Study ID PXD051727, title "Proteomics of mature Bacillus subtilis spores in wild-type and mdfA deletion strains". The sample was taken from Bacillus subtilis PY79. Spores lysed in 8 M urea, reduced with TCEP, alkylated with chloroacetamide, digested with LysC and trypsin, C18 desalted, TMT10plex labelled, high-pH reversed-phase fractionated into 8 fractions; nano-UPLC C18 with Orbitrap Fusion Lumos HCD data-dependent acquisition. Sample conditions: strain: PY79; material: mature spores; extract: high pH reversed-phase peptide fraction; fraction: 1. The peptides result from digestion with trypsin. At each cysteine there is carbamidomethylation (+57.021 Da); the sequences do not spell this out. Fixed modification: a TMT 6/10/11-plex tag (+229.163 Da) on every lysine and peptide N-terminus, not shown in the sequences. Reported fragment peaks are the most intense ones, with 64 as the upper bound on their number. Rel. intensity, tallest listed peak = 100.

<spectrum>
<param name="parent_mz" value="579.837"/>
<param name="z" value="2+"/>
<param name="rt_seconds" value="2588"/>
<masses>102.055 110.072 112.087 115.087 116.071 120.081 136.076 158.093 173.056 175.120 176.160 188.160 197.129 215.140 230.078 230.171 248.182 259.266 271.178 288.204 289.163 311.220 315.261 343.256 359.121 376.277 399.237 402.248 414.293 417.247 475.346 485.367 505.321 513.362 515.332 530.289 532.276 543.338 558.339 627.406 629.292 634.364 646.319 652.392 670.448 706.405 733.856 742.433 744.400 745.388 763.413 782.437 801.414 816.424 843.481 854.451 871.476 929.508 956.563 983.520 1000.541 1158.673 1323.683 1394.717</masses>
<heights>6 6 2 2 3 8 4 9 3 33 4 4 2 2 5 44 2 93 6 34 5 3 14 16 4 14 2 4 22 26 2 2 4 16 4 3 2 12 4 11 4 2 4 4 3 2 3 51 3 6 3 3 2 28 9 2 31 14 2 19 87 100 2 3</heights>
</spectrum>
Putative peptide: IAVNDELR
Match probability: 99%
Elemental formula: C47[13C]4H88N13[15N]O16
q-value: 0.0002
Measured neutral mass: 1157.659 Da
Ion assignments:
1158.673	parent
742.433	b5
230.171	cleaved tag
288.204	y2
175.120	y1
871.476	b6
816.424	y7
417.247	y3
414.293	b2
343.256	b1
513.362	b3
315.261	a1
627.406	b4
843.481	a6
158.093	y1-NH3
271.178	y2-NH3
745.388	y6
102.055	immonium E
646.319	y5
629.292	y5-NH3
359.121	internal NDE
399.237	y3-H2O
112.087	immonium R-NH3
485.367	a3
532.276	y4
854.451	b6-NH3